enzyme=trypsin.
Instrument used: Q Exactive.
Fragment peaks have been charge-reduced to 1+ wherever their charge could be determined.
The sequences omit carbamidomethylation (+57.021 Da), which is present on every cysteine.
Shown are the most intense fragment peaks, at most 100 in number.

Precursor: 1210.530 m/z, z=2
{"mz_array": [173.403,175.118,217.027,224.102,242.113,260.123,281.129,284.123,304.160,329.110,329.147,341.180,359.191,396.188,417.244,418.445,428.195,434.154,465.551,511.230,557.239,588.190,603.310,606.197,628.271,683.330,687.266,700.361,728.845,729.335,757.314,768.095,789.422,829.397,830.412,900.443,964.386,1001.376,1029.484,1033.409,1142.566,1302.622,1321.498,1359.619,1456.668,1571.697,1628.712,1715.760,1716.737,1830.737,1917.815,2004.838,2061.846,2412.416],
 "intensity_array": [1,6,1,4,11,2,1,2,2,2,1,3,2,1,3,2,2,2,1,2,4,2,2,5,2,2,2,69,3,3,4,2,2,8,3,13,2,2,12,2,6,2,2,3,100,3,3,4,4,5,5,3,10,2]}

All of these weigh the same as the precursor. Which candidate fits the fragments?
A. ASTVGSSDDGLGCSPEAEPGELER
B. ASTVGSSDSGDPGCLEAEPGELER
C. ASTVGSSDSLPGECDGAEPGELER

B, that is, ASTVGSSDSGDPGCLEAEPGELER.

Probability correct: 0.99
Peak identities:
m/z 1456.668: y13
m/z 700.361: y6
m/z 900.443: y8
m/z 1029.484: y9
m/z 242.113: b3-H2O
m/z 2061.846: y20
m/z 829.397: y7
m/z 1142.566: y10
m/z 175.118: y1
m/z 1917.815: y18
m/z 557.239: internal PGCLE
m/z 1715.760: y16
m/z 1628.712: y15
m/z 341.180: b4-H2O
m/z 2004.838: y19
m/z 728.845: y13^2
m/z 1359.619: y12
m/z 417.244: y3
m/z 1571.697: y14
m/z 260.123: b3
m/z 964.386: b11
m/z 603.310: y5
m/z 428.195: internal PGCL
m/z 284.123: internal EPG
m/z 628.271: internal PGCLEA
m/z 359.191: b4
m/z 304.160: y2
m/z 683.330: y6-NH3